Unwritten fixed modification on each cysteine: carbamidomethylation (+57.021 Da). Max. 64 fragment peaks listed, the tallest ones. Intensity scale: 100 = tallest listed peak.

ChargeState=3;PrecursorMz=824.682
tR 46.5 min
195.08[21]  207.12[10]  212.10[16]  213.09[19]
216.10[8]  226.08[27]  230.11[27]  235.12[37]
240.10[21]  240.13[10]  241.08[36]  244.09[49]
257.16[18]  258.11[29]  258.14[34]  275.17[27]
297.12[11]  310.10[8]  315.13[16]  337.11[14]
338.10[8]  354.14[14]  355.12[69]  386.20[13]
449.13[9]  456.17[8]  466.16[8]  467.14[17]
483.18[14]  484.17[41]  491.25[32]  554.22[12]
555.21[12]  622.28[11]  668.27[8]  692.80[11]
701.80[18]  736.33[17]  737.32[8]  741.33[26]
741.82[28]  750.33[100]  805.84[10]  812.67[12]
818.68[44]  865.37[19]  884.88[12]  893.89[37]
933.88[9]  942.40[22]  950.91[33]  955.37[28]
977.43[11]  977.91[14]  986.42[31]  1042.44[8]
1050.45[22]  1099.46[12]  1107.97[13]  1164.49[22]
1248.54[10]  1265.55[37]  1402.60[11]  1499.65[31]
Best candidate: QENEANGTEPHTNGQENMSEQK [firm]
Modified residues: none
Organism: Nematostella vectensis
Neutral mass: 2471.024 Da
Order not fixed by the main ion series: Q1-E2, N3-E4, G7-E9, G14-Q15, S19-E20, Q21-K22
Annotation:
207.12: int(PH-CO)
216.10: int(TN)
226.08: int(EN-H2O)
230.11: a2
235.12: int(PH)
240.10: b2-H2O
241.08: b2-NH3
244.09: int(EN)
257.16: y2-H2O
258.11: b2
258.14: y2-NH3
275.17: y2
297.12: int(NEA-H2O)
315.13: int(NEA)
354.14: b3-H2O
355.12: b3-NH3
386.20: y3-H2O
483.18: b4-H2O
484.17: b4-NH3
491.25: y4
554.22: b5-H2O
555.21: b5-NH3
622.28: y5
668.27: b6-H2O
692.80: y12-H2O++
701.80: y12++
736.33: y6
741.33: y13-H2O++
741.82: y13-NH3++
750.33: y13++
805.84: y14-H2O++
818.68: prec-H2O+++
865.37: y7
884.88: y16-H2O++
893.89: y16++
942.40: y17-NH3++
950.91: y17++
955.37: b9-H2O
977.43: y18-H2O++
977.91: y18-NH3++
986.42: y18++
1042.44: y19-NH3++
1050.45: y9
1107.97: y20++
1164.49: y10
1265.55: y11
1402.60: y12
1499.65: y13

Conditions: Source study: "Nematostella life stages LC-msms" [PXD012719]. Species sampled: Nematostella vectensis. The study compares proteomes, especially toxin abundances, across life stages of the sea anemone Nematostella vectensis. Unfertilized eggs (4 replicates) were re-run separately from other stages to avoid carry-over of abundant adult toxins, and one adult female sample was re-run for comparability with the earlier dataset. Proteolysis was carried out with trypsin. Acquisition: HCD on Q Exactive.